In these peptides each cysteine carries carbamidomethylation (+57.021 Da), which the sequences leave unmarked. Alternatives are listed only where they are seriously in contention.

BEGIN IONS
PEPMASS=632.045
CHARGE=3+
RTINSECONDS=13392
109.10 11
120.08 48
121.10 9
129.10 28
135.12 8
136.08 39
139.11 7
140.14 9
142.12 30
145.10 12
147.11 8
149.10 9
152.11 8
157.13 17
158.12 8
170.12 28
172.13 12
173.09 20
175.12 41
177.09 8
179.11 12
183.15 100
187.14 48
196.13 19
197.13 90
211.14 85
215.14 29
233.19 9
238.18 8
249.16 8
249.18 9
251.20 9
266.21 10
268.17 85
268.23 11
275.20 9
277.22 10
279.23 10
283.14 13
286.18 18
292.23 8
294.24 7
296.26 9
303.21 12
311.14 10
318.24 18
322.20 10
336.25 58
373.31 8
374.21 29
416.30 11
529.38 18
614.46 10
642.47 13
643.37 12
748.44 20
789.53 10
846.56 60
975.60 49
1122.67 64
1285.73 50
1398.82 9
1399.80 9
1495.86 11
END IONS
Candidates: {"ITALPLYFEGFLLIKR": "99%"}
Chemical formula: C94H148N20O21
Calculated monoisotopic mass: 1893.1128 Da
Share of listed intensity explained: 69%
Cleavages seen: 14 of 15
Protein: Signal-transducing adaptor protein 1 (STAP1, Q9ULZ2)
Protein positions: 21-36
Annotation: 120.08: Imm-F; 136.08: Imm-Y; 145.10: int(TA-CO); 173.09: int(TA); 175.12: y1; 183.15: int(LP-CO); 187.14: a2; 197.13: b2-H2O; 211.14: int(LP); 215.14: b2; 268.17: b3-H2O; 283.14: int(YF-CO); 286.18: b3; 303.21: y2; 311.14: int(YF); 374.21: int(PLY); 416.30: y3; 529.38: y4; 642.47: y5; 643.37: y10^2; 748.44: y12^2; 789.53: y6; 846.56: y7; 975.60: y8; 1122.67: y9; 1285.73: y10; 1398.82: y11; 1495.86: y12

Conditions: Species sampled: Homo sapiens. Experimental condition: material: peripheral blood mononuclear cells; treatment: inflammatory stimulation; extract: nuclear proteins; method: Q Exactive LC-MS/MS. Protease used: trypsin. The technique used to fragment the peptides was HCD.